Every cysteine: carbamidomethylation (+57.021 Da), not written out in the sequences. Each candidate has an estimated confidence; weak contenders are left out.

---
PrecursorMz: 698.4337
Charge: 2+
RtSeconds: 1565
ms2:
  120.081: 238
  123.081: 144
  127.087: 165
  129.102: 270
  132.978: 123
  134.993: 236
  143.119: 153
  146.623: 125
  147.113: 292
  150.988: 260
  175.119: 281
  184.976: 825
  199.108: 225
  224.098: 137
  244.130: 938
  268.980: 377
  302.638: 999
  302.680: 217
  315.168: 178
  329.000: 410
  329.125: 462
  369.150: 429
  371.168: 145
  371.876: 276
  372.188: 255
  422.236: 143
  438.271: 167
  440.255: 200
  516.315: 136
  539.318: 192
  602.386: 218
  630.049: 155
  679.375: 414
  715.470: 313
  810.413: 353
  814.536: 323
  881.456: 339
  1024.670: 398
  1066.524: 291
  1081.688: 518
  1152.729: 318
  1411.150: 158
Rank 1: SGVAGPLVILDKVK (0.99)
Formula: C64H114N16O18 | Precursor mass error: +2.3 ppm | Matched intensity: 31% | Bond coverage: 7 of 13 | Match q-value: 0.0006 | Cleavage: one end was not made by the enzyme
Matched peaks: {"129.102": "y1-H2O", "147.113": "y1", "244.130": "b3", "315.168": "b4", "372.188": "b5", "602.386": "y5", "715.470": "y6", "814.536": "y7", "1024.670": "y9", "1081.688": "y10", "1152.729": "y11"}

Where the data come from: The sample comes from Brachypodium distachyon. The sample: material: leaf; health: healthy; extract: co-immunoprecipitation eluate, in-gel trypsin digest. Digestion was done with trypsin. These are HCD spectra acquired on Q Exactive HF.